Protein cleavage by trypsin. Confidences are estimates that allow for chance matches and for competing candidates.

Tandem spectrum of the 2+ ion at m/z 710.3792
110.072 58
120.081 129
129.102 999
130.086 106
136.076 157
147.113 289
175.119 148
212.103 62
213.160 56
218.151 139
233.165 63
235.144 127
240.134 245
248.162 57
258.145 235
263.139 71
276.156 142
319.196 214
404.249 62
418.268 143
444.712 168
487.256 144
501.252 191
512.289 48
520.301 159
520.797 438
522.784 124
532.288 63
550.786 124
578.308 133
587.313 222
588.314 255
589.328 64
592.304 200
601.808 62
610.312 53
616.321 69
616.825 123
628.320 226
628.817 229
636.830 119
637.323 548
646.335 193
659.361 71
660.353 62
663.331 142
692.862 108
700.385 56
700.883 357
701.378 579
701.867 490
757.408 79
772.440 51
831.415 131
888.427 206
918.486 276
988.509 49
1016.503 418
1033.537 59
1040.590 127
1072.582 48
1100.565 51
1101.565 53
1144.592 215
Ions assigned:
147.113	y1
276.156	y2
404.249	y3
589.328	y5
757.408	y7
522.784	y9 2+
636.830	y11 2+
532.288	b4
663.331	b5
831.415	b7
888.427	b8
1016.503	b9
1144.592	b10
637.323	b11 2+
129.102	y1-H2O
130.086	y1-NH3
258.145	y2-H2O
628.320	b11-H2O 2+
628.817	b11-NH3 2+
233.165	a2
988.509	a9
701.378	parent-H2O 2+
701.867	parent-NH3 2+
120.081	immonium F
Call: FLDRMPAGQKEK (very likely, 90%)
Modified residues: none
Theoretical neutral mass: 1418.7340 Da
Share of listed intensity explained: 51%
Bonds covered: 9 of 11
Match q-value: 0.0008
Residues the ladder does not order: L2-D3, P6-A7